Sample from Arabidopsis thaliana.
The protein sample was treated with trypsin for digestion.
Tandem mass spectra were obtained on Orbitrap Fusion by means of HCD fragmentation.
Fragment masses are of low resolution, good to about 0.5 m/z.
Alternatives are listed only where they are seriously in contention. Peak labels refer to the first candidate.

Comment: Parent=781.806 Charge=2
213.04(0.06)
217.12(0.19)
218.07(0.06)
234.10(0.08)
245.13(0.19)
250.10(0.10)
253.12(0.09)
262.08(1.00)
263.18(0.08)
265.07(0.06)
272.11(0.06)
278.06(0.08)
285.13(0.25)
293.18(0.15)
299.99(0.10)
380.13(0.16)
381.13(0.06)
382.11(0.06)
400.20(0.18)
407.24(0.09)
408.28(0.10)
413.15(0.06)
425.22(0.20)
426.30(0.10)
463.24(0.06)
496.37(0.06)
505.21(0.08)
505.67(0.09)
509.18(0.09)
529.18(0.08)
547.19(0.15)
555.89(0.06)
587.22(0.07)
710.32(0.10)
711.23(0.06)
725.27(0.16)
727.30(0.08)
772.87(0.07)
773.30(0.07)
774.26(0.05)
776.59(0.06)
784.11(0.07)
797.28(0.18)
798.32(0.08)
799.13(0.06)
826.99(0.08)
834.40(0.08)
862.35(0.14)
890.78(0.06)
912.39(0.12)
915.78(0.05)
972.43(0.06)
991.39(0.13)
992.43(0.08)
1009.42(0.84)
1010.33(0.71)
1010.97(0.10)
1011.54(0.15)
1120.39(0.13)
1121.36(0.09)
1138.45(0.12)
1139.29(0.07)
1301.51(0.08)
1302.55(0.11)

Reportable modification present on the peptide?
None to report.

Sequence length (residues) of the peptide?
12 residues.

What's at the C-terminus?
Residue: glutamate (E).

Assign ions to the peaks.
y2+ = 285.13; y3+ = 400.20; y4+ = 547.19; y5+ = 710.32; y6+ = 797.28; y7+ = 912.39; y8+ = 1009.42; y8++ = 505.21; y9+ = 1138.45; y10+ = 1301.51; b2+ = 262.08; b3+ = 425.22; y3-H2O+ = 382.11; y4-H2O+ = 529.18; y8-H2O+ = 991.39; y8-H2O++ = 496.37; y9-H2O+ = 1120.39; b2-NH3+ = 245.13; b3-H2O+ = 407.24; b3-NH3+ = 408.28; a2+ = 234.10; precursor-H2O++ = 772.87; y5+ iso1 = 711.23; y6+ iso1 = 798.32; y8-H2O+ iso1 = 992.43; y9-H2O+ iso1 = 1121.36; y9+ iso1 = 1139.29

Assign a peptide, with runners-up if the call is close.
FNYEPDSYFDHE
Probability correct: 99%

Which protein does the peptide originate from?
Phosphoribulokinase, chloroplastic (At1g32060, P25697), residues 302 to 313.

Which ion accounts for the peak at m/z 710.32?
The peak at m/z 710.32 is assigned to y5+, which represents the last 5 residues (YFDHE), charge 1+.

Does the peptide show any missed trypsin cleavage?
No site was missed.